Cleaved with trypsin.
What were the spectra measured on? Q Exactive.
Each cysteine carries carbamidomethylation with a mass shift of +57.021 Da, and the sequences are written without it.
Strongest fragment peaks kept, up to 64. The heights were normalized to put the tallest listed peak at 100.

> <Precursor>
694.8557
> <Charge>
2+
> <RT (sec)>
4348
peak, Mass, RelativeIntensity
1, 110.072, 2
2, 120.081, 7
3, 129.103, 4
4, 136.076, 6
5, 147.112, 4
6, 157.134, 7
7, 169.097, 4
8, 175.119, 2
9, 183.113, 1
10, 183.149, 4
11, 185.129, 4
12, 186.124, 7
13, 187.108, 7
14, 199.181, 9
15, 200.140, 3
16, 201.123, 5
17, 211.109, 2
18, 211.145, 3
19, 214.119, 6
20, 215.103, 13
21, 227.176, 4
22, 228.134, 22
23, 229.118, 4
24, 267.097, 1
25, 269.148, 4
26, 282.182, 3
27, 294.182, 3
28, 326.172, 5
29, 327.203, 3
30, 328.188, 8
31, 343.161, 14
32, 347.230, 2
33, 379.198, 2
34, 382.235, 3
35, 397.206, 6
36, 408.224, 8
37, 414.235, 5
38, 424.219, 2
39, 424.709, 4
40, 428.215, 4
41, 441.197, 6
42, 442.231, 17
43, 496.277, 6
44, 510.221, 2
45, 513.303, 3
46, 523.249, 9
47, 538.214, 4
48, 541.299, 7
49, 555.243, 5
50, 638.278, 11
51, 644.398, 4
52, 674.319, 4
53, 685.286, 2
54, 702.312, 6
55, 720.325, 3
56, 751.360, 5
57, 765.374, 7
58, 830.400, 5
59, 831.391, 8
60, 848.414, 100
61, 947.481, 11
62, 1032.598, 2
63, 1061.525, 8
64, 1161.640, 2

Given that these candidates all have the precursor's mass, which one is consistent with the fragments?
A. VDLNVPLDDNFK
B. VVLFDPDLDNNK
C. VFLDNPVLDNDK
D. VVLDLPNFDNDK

A: VDLNVPLDDNFK. b and y ions with a match: 14 for A, 1 for B, 1 for C and 2 for D.

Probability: 99%
Identified fragments: imm(F) = 120.081, y1-H2O = 129.103, y1 = 147.112, int PL-CO = 183.149, int NV-CO = 186.124, a2 = 187.108, int LN-CO = 200.140, int DL-CO = 201.123, int PL = 211.145, int NV = 214.119, b2 = 215.103, int LN = 228.134, int DL = 229.118, y2 = 294.182, int PLD = 326.172, int LNV = 327.203, b3 = 328.188, int DLN = 343.161, y3 = 408.224, a4 = 414.235, b4-H2O = 424.219, y7^2+ = 424.709, int PLDD = 441.197, b4 = 442.231, a5 = 513.303, y4 = 523.249, b5 = 541.299, int PLDDN = 555.243, y5 = 638.278, int PLDDNF = 702.312, y6 = 751.360, y7-H2O = 830.400, y7-NH3 = 831.391, y7 = 848.414, y8 = 947.481, y9 = 1061.525
Apparently also in the isolation window: LIESLSTPSILSK, 2+, precursor 694.41. Ions: b2 = 227.176, y3 = 347.230, y6 = 644.398, y10 = 1032.598, y11 = 1161.640